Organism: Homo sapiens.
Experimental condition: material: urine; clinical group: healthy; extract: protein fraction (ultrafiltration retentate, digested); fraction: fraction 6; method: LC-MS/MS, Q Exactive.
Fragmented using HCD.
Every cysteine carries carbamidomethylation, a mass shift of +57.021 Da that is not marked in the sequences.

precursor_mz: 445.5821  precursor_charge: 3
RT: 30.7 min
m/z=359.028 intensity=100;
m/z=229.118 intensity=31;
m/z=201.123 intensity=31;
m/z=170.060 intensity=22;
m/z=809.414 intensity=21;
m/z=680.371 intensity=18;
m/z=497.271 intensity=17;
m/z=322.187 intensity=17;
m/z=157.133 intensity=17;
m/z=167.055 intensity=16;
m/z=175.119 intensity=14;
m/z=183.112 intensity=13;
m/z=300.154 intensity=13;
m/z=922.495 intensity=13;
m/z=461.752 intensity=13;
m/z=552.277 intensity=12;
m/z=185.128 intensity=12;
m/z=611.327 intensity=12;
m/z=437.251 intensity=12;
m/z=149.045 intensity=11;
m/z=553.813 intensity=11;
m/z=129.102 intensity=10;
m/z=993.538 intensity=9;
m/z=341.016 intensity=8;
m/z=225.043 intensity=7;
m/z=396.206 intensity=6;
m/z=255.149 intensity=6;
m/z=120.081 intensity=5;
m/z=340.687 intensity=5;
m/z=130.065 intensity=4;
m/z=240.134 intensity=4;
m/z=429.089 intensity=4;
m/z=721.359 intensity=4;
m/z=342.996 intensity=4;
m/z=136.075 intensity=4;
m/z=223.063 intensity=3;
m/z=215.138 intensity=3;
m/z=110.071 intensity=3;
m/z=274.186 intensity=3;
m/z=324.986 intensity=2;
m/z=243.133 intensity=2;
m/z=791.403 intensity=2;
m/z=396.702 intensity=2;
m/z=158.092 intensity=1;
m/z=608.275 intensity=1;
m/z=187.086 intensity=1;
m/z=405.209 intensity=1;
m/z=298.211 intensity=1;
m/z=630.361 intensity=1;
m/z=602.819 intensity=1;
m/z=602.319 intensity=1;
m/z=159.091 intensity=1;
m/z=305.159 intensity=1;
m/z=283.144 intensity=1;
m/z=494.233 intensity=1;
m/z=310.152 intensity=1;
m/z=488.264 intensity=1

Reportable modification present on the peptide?
The answer is no.

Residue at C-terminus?
Arginine, symbol R.

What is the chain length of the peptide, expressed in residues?
A total of 11 residues.

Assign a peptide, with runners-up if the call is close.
{"LDLALEKDYVR": "99%"}

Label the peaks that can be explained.
b2 229.118, a2 201.123, y6 809.414, y5 680.371, y8++ 497.271, LA-CO internal 157.133, y1 175.119, DLA internal 300.154, y7 922.495, y7++ 461.752, y4 552.277, LA internal 185.128, y10++ 611.327, y3 437.251, y9++ 553.813, y8 993.538, y6-H2O++ 396.206, y5++ 340.687, imm Y 136.075, LE-CO internal 215.138, y2 274.186, LE internal 243.133, y6-H2O 791.403, y6-NH3++ 396.702, y1-NH3 158.092, y6++ 405.209, LAL internal 298.211, y10-NH3++ 602.819, y10-H2O++ 602.319, y8-H2O++ 488.264

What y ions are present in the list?
y1, y2, y3, y4, y5, y6, y7, y8, y9 and y10.

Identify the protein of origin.
Pancreatic alpha-amylase (AMY2A, P04746), residues 181 to 191 (not unique: other genes encoding it, 1).